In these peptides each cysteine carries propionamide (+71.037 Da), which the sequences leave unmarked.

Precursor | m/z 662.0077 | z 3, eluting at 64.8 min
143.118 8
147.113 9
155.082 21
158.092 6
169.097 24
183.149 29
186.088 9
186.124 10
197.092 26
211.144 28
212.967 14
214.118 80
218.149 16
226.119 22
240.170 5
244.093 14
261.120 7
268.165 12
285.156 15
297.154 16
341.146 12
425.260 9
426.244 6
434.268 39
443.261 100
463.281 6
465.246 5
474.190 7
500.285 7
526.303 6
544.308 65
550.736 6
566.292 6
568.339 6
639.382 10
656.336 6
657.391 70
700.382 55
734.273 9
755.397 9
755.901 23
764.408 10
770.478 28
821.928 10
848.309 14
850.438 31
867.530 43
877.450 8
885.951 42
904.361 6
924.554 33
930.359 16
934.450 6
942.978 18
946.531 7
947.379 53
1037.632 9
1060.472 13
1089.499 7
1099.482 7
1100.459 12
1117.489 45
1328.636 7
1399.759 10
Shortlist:
- VNAGDQPGADLGPLITPQAK plus a sodium ion in place of a proton (+21.982 Da), site not determined [90%]
From protein: Methylmalonate-semialdehyde/malonate-semialdehyde dehydrogenase [acylating], mitochondrial (ALDH6A1, Q07536)
Peak assignments:
143.118 8 ?
147.113 9 y1
155.082 21 internal-PG
158.092 6 internal-NA-CO
169.097 24 ?
183.149 29 internal-PL-CO
186.088 9 internal-NA
186.124 10 a2
197.092 26 b2-NH3
211.144 28 internal-PL
212.967 14 ?
214.118 80 b2
218.149 16 y2
226.119 22 internal-QP
240.170 5 ?
244.093 14 internal-DQ
261.120 7 ?
268.165 12 internal-LGP
285.156 15 b3
297.154 16 internal-PQA
341.146 12 internal-DQP
425.260 9 y8-H2O 2+
426.244 6 ?
434.268 39 y8 2+
443.261 100 y4
463.281 6 ?
465.246 5 ?
474.190 7 ?
500.285 7 ?
526.303 6 y5-H2O
544.308 65 y5
550.736 6 ?
566.292 6 ?
568.339 6 ?
639.382 10 y6-H2O
656.336 6 prec-NH3 3+
657.391 70 y6
700.382 55 y14 2+
734.273 9 ?
755.397 9 y15-H2O 2+
755.901 23 y15-NH3 2+
764.408 10 y15 2+
770.478 28 y7
821.928 10 y16 2+
848.309 14 ?
850.438 31 y17 2+
867.530 43 y8
877.450 8 y18-NH3 2+
885.951 42 y18 2+
904.361 6 ?
924.554 33 y9
930.359 16 b10-NH3
934.450 6 y19-NH3 2+
942.978 18 y19 2+
946.531 7 ?
947.379 53 b10
1037.632 9 y10
1060.472 13 b11
1089.499 7 a12
1099.482 7 b12-H2O
1100.459 12 b12-NH3
1117.489 45 b12
1328.636 7 ?
1399.759 10 y14

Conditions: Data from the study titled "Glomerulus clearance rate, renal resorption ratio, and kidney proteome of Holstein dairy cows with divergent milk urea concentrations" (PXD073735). The sample material stems from Bos taurus. Recorded for this sample: strain: German Holstein; material: kidney cortex and medulla; medium: total mixed ration, 15% crude protein. Protease used: trypsin. Instrument of acquisition: Q Exactive HF.